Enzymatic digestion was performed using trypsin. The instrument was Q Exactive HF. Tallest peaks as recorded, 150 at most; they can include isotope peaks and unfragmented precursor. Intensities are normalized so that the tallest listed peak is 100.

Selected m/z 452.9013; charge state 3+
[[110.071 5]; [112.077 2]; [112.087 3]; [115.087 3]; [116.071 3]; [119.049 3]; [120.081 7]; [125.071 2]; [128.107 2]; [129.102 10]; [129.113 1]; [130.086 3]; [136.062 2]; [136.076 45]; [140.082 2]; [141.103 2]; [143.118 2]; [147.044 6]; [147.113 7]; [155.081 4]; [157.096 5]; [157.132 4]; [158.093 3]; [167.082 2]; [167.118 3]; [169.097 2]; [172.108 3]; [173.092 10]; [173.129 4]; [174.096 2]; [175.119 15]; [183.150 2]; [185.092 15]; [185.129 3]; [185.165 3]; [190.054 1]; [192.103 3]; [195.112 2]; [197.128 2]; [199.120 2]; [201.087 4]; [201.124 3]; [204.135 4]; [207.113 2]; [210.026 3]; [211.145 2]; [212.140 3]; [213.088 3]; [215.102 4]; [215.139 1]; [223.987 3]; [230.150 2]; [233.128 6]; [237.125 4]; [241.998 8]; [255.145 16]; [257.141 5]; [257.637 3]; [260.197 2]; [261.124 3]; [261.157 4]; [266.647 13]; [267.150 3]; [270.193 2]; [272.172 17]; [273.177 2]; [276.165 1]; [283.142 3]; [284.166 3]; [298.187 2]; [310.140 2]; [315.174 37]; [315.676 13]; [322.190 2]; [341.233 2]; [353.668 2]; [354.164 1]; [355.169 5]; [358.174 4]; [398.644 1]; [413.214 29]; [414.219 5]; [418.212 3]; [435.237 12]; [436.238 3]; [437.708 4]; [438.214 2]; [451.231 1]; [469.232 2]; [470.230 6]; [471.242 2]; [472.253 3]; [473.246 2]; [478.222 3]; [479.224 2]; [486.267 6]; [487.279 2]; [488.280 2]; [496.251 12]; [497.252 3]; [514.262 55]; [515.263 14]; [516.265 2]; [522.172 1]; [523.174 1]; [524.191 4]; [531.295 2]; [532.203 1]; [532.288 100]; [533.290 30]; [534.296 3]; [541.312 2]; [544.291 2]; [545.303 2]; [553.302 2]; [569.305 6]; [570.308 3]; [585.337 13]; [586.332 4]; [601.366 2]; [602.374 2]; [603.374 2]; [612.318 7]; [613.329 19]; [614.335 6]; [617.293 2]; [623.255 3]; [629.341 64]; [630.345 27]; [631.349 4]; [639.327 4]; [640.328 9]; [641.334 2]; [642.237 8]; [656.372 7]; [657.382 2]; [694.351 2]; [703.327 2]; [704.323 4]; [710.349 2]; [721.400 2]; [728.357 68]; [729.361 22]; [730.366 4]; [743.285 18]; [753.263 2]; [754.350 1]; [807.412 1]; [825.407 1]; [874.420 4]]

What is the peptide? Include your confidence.
[Acetyl]-RVDTVDPPYPR (fairly high)

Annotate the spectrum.
imm. R-NH3 at 112.09, imm. R at 129.11, imm. Y at 136.08, y1-NH3+ at 158.09, internal PP-CO at 167.12, internal TV-CO at 173.13, y1+ at 175.12, internal DP-CO at 185.09, internal PP at 195.11, b1+ at 199.12, internal TV at 201.12, b3++ at 207.11, internal DP at 213.09, internal VD at 215.10, internal PY-CO at 233.13, y2-NH3+ at 255.15, b4++ at 257.64, internal PY at 261.12, y4++ at 266.65, y4++ isotope at 267.15, a2+ at 270.19, y2+ at 272.17, y2+ isotope at 273.18, b2+ at 298.19, internal DPP at 310.14, y5++ at 315.17, y5++ isotope at 315.68, internal PPY at 358.17, b3+ at 413.21, b3+ isotope at 414.22, y3-NH3+ at 418.21, y3+ at 435.24, y3+ isotope at 436.24, a4+ at 486.27, b4-H2O+ at 496.25, b4-H2O+ isotope at 497.25, b4+ at 514.26, b4+ isotope at 515.26, b4+ 2nd isotope at 516.27, y4+ at 532.29, y4+ isotope at 533.29, y4+ 2nd isotope at 534.30, a5+ at 585.34, y5-NH3+ at 612.32, b5+ at 613.33, b5+ isotope at 614.34, y5+ at 629.34, y5+ isotope at 630.35, y5+ 2nd isotope at 631.35, b6-H2O+ at 710.35, b6+ at 728.36, b6+ isotope at 729.36, b6+ 2nd isotope at 730.37, b7+ at 825.41

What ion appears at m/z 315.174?
You are looking at y5++ at m/z 315.174, which corresponds to the last 5 residues (PPYPR), charge 2+.

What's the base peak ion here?
Peak at m/z 532.288, assigned y4+: the last 4 residues (PYPR), charge 1+.

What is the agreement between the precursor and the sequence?
Error in ppm: -1.0 (calculated m/z 452.9017).

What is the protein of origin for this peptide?
Vitronectin (VTN, P04004), residues 453 to 463.